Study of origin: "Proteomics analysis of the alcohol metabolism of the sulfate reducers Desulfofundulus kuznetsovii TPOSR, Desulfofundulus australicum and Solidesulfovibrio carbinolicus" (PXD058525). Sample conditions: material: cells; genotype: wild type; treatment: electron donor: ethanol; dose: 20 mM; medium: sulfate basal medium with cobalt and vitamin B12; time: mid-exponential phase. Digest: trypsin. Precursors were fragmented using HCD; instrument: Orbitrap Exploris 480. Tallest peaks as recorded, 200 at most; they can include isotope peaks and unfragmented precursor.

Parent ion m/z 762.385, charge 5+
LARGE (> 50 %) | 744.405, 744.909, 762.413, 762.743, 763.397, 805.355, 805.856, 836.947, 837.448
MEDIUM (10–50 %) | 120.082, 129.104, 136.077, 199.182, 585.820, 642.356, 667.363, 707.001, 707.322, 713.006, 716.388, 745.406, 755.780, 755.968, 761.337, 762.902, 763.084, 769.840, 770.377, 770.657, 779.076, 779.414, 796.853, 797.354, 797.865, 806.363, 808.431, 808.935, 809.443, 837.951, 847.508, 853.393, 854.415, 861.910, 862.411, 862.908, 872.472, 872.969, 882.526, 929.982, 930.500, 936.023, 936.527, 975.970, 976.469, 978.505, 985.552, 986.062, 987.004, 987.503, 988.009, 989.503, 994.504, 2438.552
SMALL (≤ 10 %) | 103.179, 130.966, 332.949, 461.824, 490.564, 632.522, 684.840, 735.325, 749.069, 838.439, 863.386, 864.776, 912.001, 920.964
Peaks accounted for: y11++ at 585.820, y12++ at 642.356, y14++ at 744.405, y15++ at 808.431, y16++ at 836.947, y17++ at 872.472, y19++ at 987.004, b14++ at 769.840, b15++ at 805.355, b16++ at 861.910, b18++ at 975.970, y18-NH3++ at 920.964, y19-NH3++ at 978.505, b15-NH3++ at 796.853, b16-NH3++ at 853.393, imm(F) at 120.082, y14++ M+1 at 744.909, y14++ M+2 at 745.406, b15-NH3++ M+1 at 797.354, b15++ M+1 at 805.856, b15++ M+2 at 806.363, y15++ M+1 at 808.935, y15++ M+2 at 809.443, y16++ M+1 at 837.448, y16++ M+2 at 837.951, b16++ M+1 at 862.411, b16++ M+2 at 862.908, y17++ M+1 at 872.969, b18++ M+1 at 976.469, y19++ M+1 at 987.503, y19++ M+2 at 988.009
Peptide candidates: {"QAHEDLDAANRDMAALLDNAGQGFLSVDRDGLVGPR": "good"}
PTMs: none | Elemental formula: C159H255N51O56S | Matched intensity: 54% | Backbone bonds with an ion: 11 of 35 | Source protein: histidine kinase (C3Y92_13130, A0A4P6HLQ6)